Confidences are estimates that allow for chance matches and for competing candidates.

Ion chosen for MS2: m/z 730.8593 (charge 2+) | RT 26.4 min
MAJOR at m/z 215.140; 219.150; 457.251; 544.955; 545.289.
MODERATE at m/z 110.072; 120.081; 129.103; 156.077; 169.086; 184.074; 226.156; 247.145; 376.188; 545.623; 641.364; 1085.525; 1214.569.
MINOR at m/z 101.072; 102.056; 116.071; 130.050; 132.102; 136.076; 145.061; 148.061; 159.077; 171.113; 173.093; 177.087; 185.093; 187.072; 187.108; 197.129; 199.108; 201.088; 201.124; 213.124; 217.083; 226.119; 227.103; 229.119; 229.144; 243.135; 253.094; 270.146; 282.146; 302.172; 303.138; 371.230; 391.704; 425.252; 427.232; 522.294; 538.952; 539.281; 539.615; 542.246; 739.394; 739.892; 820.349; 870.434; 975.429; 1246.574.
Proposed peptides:
1. FVESQNDPKNSPV (confidence 99%)
Mods: none | Calculated mass: 1459.6943 Da | Mass error: +6.7 ppm | Cleavages seen: 6 of 12 | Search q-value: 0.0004 | Protein match: Lysosomal protective protein (Ctsa, P16675) | Location: 61-73 | Neutral mass: 1459.704 Da | Order not shown by the fragments: F1-V2, S4-Q5, N6-D7, P8-N10, P12-V13
Fragment matches: y2 215.140 | a2 219.150 | y6 641.364 | Imm-F 120.081 | b2 247.145 | y10 1085.525 | b3 376.188 | y11 1214.569 | b11 1246.574 | Imm-E 102.056 | Imm-Q 101.072 | int PKNS 427.232 | y8 870.434 | b7 820.349 | y3 302.172 | y2-H2O 197.129

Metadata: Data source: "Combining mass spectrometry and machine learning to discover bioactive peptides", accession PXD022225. Sample source (organism): Mus musculus. Recorded for this sample: material: brain; strain: C57BL/KS; genotype: Lepr db/+; health: lean control; time: age 15 weeks. Digestion enzyme: none used. Fragmentation was done with HCD.